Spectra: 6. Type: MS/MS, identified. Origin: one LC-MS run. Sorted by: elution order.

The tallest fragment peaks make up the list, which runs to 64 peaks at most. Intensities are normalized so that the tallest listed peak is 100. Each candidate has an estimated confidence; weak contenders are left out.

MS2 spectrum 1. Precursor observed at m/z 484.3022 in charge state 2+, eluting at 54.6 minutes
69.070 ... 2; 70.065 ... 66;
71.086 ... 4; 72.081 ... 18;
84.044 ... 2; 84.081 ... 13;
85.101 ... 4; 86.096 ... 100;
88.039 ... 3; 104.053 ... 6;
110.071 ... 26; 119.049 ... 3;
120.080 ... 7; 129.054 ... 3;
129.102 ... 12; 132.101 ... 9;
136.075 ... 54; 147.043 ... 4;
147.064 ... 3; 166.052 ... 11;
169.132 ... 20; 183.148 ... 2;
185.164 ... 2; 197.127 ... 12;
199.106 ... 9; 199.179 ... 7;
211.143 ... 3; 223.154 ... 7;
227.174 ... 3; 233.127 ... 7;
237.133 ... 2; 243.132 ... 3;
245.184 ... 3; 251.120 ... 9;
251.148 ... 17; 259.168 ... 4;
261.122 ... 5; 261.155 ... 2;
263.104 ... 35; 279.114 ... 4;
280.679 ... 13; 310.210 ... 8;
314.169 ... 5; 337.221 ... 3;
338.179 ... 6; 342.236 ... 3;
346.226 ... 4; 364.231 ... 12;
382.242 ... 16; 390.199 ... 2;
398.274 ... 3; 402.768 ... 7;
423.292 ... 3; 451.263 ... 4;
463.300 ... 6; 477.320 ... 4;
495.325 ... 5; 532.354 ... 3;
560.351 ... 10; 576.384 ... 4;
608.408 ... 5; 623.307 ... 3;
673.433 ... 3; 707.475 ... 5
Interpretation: YPVIIHLI
Probability correct: 99%
Theoretical neutral mass: 966.5902 Da | Mass error: -0.4 ppm | Precursor neutral mass: 966.590 Da | Residues the ladder does not order: none
Interpreted peaks:
ion	m/z
imm P	70.065
imm V	72.081
imm L/I	86.096
imm H	110.071
y1	132.101
imm Y	136.075
internal PV-CO	169.132
internal PV	197.127
internal IH-CO	223.154
y2-H2O	227.174
a2	233.127
y2	245.184
internal IH	251.148
b2	261.122
internal PVI	310.210
y3-H2O	364.231
y3	382.242
y7++	402.768
internal PVII	423.292
internal VIIH	463.300
y4	495.325
internal PVIIH	560.351
y5	608.408
internal PVIIHL	673.433
y6	707.475

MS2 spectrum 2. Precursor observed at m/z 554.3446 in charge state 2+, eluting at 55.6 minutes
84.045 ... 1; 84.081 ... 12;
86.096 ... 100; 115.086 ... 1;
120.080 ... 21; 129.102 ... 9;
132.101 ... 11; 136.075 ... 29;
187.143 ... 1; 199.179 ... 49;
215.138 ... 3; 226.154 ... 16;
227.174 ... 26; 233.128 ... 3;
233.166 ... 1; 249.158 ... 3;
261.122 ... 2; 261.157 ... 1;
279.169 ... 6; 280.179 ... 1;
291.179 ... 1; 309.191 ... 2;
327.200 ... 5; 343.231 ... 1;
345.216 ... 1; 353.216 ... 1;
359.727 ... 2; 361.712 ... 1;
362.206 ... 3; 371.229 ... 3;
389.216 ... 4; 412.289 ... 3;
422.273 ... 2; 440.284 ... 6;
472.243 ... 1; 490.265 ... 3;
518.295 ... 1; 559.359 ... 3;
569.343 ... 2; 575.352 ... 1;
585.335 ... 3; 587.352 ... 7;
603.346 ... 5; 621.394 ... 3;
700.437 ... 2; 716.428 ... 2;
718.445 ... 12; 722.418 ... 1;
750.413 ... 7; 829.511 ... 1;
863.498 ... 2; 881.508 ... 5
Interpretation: ILYPKTLFL
Probability correct: 95%
Theoretical neutral mass: 1106.6740 Da | Mass error: +0.6 ppm | Precursor neutral mass: 1106.675 Da | Residues the ladder does not order: K5-T6
Interpreted peaks:
ion	m/z
imm K-NH3	84.081
imm L/I	86.096
imm F	120.080
y1	132.101
imm Y	136.075
internal TL-CO	187.143
a2	199.179
internal TL	215.138
internal PK	226.154
b2	227.174
internal YP-CO	233.128
internal YP	261.122
y2-H2O	261.157
y2	279.169
internal PKT-H2O	309.191
internal PKT	327.200
internal KTL	343.231
y6++	359.727
internal TLF	362.206
internal YPK	389.216
internal PKTL	440.284
internal YPKT	490.265
internal PKTLF	587.352
y5	621.394
y6-H2O	700.437
b6	716.428
y6	718.445
b7	829.511
y7-H2O	863.498
y7	881.508

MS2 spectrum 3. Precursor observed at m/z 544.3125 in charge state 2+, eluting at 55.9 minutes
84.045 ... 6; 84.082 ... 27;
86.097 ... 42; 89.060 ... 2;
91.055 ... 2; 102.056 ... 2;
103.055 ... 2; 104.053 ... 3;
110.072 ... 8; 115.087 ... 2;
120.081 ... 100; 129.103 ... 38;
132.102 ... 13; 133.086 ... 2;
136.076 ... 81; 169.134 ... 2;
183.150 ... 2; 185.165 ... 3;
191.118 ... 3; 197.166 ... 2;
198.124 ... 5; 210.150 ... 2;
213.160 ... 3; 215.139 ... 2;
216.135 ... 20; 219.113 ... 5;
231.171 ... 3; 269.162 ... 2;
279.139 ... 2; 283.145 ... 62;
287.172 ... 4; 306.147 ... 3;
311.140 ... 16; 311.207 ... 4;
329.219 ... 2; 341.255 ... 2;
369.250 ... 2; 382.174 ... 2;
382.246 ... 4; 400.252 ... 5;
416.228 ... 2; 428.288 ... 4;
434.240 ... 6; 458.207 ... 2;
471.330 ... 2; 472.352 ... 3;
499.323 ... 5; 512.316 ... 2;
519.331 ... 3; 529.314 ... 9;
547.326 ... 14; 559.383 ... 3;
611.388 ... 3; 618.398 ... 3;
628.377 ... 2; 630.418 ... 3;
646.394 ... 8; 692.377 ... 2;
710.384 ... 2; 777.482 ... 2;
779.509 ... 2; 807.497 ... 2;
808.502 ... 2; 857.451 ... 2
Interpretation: FYFASKLVL
Probability correct: 85%
Alternatives: anything else, probability 15%
Theoretical neutral mass: 1086.6114 Da | Mass error: -0.8 ppm | Precursor neutral mass: 1086.610 Da | Residues the ladder does not order: F1-Y2, K6-L7
Interpreted peaks:
ion	m/z
imm K-NH3	84.082
imm L/I	86.097
imm F	120.081
y1	132.102
imm Y	136.076
internal FA-CO	191.118
internal SK-H2O	198.124
y2-H2O	213.160
internal SK	216.135
internal FA	219.113
y2	231.171
internal ASK-H2O	269.162
a2	283.145
internal ASK	287.172
internal FAS	306.147
b2	311.140
internal SKL-H2O	311.207
internal SKL	329.219
internal KLV	341.255
internal YFA	382.174
internal SKLV	428.288
internal FASK	434.240
b3	458.207
y4	472.352
y5	559.383
y6	630.418
y7	777.482
b7	857.451

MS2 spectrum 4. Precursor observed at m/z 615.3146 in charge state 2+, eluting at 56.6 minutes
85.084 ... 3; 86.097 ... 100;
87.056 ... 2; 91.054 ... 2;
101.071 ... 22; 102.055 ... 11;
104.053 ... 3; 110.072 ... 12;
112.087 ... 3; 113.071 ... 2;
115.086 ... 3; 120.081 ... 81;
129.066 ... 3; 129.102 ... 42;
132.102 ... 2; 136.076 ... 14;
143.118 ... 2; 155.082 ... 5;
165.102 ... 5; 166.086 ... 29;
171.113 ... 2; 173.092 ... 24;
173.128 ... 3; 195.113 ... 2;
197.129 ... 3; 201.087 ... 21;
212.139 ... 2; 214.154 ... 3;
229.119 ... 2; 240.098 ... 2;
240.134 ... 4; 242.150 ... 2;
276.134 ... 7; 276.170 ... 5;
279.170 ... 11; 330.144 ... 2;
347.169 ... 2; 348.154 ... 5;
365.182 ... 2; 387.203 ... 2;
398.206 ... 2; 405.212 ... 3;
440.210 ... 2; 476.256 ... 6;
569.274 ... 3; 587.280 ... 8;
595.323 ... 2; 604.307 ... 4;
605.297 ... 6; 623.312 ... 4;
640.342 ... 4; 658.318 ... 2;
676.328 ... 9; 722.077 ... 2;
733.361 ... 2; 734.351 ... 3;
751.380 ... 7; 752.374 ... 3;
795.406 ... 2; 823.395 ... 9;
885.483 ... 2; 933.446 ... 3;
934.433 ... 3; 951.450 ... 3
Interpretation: AEFKEAFQLF
Probability correct: 98%
Theoretical neutral mass: 1228.6128 Da | Mass error: +1.5 ppm | Precursor neutral mass: 1228.615 Da | Residues the ladder does not order: A1-E2
Interpreted peaks:
ion	m/z
imm L/I	86.097
imm Q	101.071
imm E	102.055
imm F	120.081
y1	166.086
a2	173.092
b2	201.087
internal QL-CO	214.154
internal QL	242.150
internal FQ	276.134
internal FK	276.170
y2	279.170
b3-H2O	330.144
internal AFQ	347.169
b3	348.154
internal EFK-H2O	387.203
internal EFK	405.212
b4	476.256
b5-H2O	587.280
b5	605.297
b6-H2O	658.318
b6	676.328
a7	795.406
b7	823.395
b8-H2O	933.446
b8-NH3	934.433
b8	951.450

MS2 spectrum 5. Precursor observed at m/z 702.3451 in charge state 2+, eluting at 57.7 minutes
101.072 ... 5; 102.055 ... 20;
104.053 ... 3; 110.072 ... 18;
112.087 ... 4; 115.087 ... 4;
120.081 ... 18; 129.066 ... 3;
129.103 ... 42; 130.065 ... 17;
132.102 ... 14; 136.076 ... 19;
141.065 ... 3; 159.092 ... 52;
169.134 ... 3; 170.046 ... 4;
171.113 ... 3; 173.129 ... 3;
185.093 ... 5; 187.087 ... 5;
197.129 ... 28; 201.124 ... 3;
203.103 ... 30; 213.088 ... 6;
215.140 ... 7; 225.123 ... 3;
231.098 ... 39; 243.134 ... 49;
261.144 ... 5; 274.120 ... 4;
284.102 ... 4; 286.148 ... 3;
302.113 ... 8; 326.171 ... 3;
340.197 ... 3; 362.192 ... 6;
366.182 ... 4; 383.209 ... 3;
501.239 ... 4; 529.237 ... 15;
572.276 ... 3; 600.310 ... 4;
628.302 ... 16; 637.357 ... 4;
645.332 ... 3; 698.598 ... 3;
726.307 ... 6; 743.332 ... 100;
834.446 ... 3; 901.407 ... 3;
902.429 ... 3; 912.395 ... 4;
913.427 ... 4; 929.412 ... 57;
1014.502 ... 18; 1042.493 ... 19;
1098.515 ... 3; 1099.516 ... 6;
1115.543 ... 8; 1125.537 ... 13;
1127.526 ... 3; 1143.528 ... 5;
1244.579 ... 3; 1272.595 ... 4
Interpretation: RENEVDWLTEL
Probability correct: 99%
Theoretical neutral mass: 1402.6729 Da | Mass error: +2.0 ppm | Precursor neutral mass: 1402.676 Da | Residues the ladder does not order: R1-E2, N3-E4
Interpreted peaks:
ion	m/z
imm E	102.055
imm R-NH3	112.087
y1	132.102
imm W	159.092
internal LT-H2O	197.129
internal TE-CO	203.103
internal TE-H2O	213.088
internal LT	215.140
internal TE	231.098
y2-H2O	243.134
y2	261.144
internal DW-CO	274.120
b2	286.148
internal DW	302.113
y3	362.192
a4	501.239
b4	529.237
b9++	572.276
a5	600.310
b5	628.302
b6-NH3	726.307
b6	743.332
b7-NH3	912.395
b7	929.412
a8	1014.502
b8	1042.493
b9-H2O	1125.537
b10	1272.595

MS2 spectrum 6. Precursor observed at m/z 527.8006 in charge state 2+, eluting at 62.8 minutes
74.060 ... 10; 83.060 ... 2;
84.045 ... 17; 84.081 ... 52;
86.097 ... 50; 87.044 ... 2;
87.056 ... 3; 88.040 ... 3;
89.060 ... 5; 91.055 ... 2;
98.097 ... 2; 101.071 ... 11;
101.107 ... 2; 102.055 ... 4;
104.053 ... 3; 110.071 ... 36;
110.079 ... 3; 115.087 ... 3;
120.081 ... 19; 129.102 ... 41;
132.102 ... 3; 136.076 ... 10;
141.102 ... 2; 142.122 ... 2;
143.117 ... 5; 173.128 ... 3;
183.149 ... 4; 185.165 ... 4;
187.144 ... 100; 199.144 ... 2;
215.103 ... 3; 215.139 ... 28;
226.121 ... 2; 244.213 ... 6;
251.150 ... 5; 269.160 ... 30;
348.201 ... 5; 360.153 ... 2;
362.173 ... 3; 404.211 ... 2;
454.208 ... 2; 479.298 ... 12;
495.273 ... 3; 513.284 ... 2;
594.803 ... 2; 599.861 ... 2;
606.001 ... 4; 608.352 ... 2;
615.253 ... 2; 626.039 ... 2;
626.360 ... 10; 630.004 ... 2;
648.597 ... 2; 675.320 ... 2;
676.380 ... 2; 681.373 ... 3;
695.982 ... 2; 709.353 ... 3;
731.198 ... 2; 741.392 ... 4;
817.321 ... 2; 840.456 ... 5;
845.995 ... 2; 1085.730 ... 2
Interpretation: TLVDFPLHL
Probability correct: 95%
Theoretical neutral mass: 1053.5859 Da | Mass error: +0.7 ppm | Precursor neutral mass: 1053.587 Da | Residues the ladder does not order: T1-L2, P6-L7
Interpreted peaks:
ion	m/z
a1	74.060
imm L/I	86.097
imm D	88.040
imm H	110.071
imm F	120.081
y1	132.102
a2	187.144
internal VD	215.103
b2	215.139
y2-H2O	251.150
y2	269.160
internal PLH	348.201
internal DFP	360.153
internal VDF	362.173
y4	479.298
internal FPLH	495.273
y5	626.360
y6	741.392
y7	840.456

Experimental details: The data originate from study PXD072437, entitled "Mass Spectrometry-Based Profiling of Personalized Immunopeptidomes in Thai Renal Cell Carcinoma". The sample under study is from Homo sapiens. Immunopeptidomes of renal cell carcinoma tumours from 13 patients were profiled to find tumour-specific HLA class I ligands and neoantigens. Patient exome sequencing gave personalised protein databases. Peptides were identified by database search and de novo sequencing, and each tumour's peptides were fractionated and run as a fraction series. Experimental condition: material: kidney tumour tissue; clinical group: renal cell carcinoma; extract: HLA class I immunopeptides (W6/32 immunoprecipitation); fraction: 9. Prep note: protease digestion skipped. The instrument in this experiment was Q Exactive HF.